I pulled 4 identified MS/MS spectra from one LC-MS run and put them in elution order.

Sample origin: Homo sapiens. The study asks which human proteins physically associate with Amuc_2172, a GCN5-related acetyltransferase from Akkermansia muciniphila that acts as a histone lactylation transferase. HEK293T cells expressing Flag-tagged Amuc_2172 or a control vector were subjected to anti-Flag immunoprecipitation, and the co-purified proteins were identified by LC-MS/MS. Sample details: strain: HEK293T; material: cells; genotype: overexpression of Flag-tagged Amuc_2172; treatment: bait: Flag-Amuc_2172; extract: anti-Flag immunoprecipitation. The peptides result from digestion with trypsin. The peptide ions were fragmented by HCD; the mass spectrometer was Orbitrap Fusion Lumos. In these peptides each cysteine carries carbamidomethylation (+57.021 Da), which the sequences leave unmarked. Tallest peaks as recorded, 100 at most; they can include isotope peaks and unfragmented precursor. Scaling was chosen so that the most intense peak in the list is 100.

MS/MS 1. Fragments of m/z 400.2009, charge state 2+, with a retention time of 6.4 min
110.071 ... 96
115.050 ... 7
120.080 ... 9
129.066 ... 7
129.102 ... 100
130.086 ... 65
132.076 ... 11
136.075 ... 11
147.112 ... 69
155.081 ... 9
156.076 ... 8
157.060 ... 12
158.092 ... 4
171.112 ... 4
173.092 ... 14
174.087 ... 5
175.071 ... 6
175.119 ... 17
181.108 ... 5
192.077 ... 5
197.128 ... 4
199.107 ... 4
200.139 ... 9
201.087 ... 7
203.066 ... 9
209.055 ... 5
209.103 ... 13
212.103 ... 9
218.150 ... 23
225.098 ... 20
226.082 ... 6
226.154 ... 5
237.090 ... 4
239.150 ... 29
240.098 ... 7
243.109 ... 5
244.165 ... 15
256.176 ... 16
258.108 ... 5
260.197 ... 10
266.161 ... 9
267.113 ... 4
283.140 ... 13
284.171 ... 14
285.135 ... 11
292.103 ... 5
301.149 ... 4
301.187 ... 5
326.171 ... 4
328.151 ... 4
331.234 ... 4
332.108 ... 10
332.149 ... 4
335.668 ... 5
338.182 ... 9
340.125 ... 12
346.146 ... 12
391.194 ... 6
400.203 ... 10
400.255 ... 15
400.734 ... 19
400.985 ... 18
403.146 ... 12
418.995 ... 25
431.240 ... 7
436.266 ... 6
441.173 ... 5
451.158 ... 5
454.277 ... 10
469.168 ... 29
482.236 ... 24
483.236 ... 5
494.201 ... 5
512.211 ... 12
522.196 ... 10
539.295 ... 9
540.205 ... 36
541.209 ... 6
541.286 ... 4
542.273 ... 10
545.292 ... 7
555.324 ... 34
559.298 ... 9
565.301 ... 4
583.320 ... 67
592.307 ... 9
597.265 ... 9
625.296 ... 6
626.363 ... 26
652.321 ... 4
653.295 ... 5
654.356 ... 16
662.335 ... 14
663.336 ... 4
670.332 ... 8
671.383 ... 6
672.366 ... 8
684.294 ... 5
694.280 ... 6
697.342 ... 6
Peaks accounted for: 129.102 y1-H2O, 110.071 imm H, 147.112 y1, 130.086 y1-NH3, 540.205 b5, 469.168 b4, 225.098 b2, 662.335 y6, 403.146 internal-SDEA, 512.211 a5, 340.125 b3, 522.196 b5-H2O, 260.197 y2, 332.108 internal-SDE, 400.203 p^2, 391.194 p-H2O^2, 625.296 a6, 541.209 b5 iso1, 226.082 b4-H2O^2, 451.158 b4-H2O, 653.295 b6, 441.173 a4, 663.336 y6 iso1, 331.234 y3
Sequence: HSDEALK - 99%
Chemical formula: C33H54N10O13 | Source protein: Tetraspanin-31 (TSPAN31, Q12999) | Measured neutral mass: 798.387 Da

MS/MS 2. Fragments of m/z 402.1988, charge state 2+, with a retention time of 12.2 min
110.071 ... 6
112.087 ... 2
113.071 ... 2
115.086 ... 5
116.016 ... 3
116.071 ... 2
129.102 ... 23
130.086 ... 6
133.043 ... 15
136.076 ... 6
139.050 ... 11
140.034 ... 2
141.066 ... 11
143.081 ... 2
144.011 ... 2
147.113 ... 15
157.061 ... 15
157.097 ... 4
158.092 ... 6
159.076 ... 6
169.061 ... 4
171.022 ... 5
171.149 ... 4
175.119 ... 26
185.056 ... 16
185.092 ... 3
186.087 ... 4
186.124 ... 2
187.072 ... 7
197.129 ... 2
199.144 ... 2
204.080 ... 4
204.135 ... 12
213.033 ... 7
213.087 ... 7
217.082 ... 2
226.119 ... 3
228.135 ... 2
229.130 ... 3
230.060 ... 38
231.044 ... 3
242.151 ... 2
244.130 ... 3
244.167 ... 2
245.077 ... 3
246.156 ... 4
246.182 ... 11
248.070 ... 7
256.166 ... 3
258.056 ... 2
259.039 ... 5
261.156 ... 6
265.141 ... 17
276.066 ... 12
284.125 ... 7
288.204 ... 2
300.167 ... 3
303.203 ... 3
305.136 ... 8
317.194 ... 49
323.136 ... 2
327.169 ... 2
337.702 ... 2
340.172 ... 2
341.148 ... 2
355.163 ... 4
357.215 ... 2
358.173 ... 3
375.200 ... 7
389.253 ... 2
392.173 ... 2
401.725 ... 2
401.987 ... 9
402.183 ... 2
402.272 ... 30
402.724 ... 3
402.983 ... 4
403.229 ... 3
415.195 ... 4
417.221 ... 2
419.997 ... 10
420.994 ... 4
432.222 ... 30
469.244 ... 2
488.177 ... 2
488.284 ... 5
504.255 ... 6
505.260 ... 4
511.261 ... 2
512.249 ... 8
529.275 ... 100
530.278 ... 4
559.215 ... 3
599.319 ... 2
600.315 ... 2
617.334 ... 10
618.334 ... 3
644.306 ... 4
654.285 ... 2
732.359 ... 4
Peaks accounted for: 129.102 y1-H2O, 147.113 y1, 617.334 y5, 375.200 y3, 187.072 b2, 130.086 y1-NH3, 159.076 a2, 261.156 y2, 488.284 y4, 732.359 y6, 169.061 b2-H2O, 358.173 y3-NH3, 244.130 y2-NH3, 618.334 y5 iso1, 599.319 y5-H2O
Sequence: ADELNNK - 90%
Chemical formula: C32H54N10O14 | Source protein: Spliceosome-associated protein CWC27 homolog (CWC27, Q6UX04) | Measured neutral mass: 802.383 Da

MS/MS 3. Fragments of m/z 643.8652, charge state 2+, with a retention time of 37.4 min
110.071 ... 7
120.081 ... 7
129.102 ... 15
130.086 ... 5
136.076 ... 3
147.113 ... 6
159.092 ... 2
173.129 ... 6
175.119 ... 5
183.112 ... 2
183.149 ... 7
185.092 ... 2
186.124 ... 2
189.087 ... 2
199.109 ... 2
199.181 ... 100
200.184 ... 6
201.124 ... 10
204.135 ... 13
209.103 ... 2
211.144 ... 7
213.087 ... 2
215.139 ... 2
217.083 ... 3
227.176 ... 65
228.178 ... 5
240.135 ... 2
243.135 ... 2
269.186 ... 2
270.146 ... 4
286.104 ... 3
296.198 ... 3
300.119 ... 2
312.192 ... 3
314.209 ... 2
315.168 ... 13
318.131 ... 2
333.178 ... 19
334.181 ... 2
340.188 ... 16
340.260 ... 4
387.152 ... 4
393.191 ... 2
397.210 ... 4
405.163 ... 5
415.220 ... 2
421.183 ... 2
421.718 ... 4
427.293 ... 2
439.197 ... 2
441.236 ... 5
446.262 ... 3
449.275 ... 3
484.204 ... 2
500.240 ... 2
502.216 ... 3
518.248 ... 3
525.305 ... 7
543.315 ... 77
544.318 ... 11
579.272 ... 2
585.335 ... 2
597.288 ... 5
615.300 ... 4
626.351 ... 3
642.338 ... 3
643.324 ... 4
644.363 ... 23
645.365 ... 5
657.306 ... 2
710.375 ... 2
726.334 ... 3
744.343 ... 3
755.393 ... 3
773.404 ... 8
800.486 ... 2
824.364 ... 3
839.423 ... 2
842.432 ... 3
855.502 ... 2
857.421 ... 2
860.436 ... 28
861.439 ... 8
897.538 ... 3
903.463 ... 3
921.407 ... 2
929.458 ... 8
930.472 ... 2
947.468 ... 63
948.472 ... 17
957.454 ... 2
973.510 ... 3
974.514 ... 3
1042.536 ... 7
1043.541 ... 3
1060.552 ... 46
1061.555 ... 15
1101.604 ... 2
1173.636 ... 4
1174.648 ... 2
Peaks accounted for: 199.181 a2, 543.315 y5, 227.176 b2, 947.468 y9, 1060.552 y10, 860.436 y8, 333.178 y3, 948.472 y9 iso1, 340.188 internal-PIE, 1061.555 y10 iso1, 129.102 y1-H2O, 315.168 y3-H2O, 204.135 y2, 544.318 y5 iso1, 201.124 internal-LS, 773.404 y7, 929.458 y9-H2O, 861.439 y8 iso1, 183.149 internal-PI-CO, 525.305 y5-H2O, 1042.536 y10-H2O, 211.144 internal-PI, 173.129 internal-LS-CO, 200.184 a2 iso1, 147.113 y1, 130.086 y1-NH3, 405.163 internal-SSET, 228.178 b2 iso1, 441.236 internal-ETPI, 421.718 y8-H2O^2, 340.260 b3, 397.210 internal-PIEG, 1173.636 y11, 446.262 y4, 842.432 y8-H2O, 755.393 y7-H2O, 626.351 y6-H2O, 217.083 internal-SE, 1043.541 y10-H2O iso1, 296.198 internal-LLS-H2O, 312.192 internal-TPI, 314.209 internal-LLS, 427.293 b4, 243.135 internal-IE, 318.131 internal-SET, 1174.648 y11 iso1, 334.181 y3 iso1, 183.112 internal-LS-H2O, 215.139 internal-IE-CO, 300.119 internal-SET-H2O, 186.124 y2-H2O, 199.109 internal-TP, 189.087 internal-SE-CO
Sequence: LLLSSETPIEGK - 99%
Chemical formula: C57H99N13O20 | Source protein: Adipocyte plasma membrane-associated protein (APMAP, Q9HDC9) | Measured neutral mass: 1285.716 Da

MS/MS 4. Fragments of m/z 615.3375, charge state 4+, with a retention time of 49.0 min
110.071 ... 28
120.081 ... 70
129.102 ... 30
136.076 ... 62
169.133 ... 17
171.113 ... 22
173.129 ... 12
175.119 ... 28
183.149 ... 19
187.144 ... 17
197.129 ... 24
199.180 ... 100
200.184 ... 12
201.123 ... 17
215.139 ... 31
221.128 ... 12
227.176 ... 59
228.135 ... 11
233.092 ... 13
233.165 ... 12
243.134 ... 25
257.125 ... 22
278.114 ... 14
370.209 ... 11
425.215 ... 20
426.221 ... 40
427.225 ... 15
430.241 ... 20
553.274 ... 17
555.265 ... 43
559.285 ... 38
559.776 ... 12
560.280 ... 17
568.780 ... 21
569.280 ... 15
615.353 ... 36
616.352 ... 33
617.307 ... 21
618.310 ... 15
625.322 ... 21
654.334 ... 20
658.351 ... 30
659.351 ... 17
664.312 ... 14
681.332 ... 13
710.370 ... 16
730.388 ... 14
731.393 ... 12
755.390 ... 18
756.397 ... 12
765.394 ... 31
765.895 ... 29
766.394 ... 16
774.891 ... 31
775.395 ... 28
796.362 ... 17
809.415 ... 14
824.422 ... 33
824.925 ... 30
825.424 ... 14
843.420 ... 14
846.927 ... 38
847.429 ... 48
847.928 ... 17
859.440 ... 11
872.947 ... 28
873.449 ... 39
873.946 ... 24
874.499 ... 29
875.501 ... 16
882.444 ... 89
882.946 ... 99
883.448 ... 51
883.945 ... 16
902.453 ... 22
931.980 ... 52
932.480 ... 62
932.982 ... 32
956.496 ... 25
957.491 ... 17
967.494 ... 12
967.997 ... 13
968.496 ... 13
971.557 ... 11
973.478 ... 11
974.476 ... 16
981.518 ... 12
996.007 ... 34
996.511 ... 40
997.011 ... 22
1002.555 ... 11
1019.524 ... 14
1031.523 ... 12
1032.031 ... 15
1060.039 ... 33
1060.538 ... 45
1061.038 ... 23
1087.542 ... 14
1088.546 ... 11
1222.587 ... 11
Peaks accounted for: 199.180 a2, 882.946 y16^2 iso1, 882.444 y16^2, 120.081 imm F, 932.480 y17^2 iso1, 136.076 imm Y, 227.176 b2, 931.980 y17^2, 883.448 y16^2 iso2, 847.429 y15^2 iso1, 1060.538 y21^2 iso1, 555.265 y5, 996.511 y19^2 iso1, 426.221 y4, 846.927 y15^2, 996.007 y19^2, 1060.039 y21^2, 932.982 y17^2 iso2, 765.394 y14^2, 765.895 y14^2 iso1, 110.071 imm H, 175.119 y1, 1061.038 y21^2 iso2, 171.113 internal-LG, 997.011 y19^2 iso2, 902.453 y8, 257.125 internal-GAGA, 654.334 y6, 847.928 y15^2 iso2, 201.123 internal-TV, 883.945 y16^2 iso3, 766.394 y14^2 iso2, 1032.031 y20^2 iso1, 427.225 y4 iso1, 967.997 y18^2 iso1, 968.496 y18^2 iso2, 967.494 y18^2, 173.129 internal-TV-CO, 200.184 a2 iso1, 1031.523 y20^2, 228.135 internal-GAV
Sequence: LLLGAGAVAYGVRESVFTVEGGHR - 99%
Chemical formula: C110H176N32O32 | Source protein: Prohibitin-2 (PHB2, Q99623) | Measured neutral mass: 2457.321 Da